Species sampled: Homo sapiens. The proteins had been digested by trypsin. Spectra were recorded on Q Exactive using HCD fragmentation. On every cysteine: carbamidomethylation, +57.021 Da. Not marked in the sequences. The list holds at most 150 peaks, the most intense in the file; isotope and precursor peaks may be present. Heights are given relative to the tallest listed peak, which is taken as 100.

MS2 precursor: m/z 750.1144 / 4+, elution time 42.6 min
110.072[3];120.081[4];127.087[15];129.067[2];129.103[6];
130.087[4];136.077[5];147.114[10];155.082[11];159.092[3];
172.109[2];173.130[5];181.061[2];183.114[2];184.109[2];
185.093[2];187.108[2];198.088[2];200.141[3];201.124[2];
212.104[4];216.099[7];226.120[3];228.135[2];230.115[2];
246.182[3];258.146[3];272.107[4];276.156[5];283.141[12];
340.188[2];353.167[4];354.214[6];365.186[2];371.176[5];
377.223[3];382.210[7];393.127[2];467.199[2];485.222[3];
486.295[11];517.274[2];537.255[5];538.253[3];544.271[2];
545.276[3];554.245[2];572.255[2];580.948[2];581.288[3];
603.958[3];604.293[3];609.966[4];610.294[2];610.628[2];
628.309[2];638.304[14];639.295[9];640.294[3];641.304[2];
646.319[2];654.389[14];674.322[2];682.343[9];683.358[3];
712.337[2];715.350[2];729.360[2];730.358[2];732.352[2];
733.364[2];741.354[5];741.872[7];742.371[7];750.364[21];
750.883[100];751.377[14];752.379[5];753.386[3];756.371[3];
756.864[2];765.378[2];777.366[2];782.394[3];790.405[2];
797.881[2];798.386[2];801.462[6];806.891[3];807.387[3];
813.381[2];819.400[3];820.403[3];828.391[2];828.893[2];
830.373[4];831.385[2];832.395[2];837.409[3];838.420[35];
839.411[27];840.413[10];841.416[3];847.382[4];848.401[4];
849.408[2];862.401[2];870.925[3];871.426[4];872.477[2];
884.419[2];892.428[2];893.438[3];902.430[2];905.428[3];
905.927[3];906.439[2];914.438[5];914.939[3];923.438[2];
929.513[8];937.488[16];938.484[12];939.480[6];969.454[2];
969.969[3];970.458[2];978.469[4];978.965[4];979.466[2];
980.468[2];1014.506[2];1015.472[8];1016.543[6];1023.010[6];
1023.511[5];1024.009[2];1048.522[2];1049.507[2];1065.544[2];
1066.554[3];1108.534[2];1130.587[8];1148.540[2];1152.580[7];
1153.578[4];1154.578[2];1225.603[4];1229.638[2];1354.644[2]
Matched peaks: nothing assigned
Sequence: no peptide assigned
Observed mass: 2996.428 Da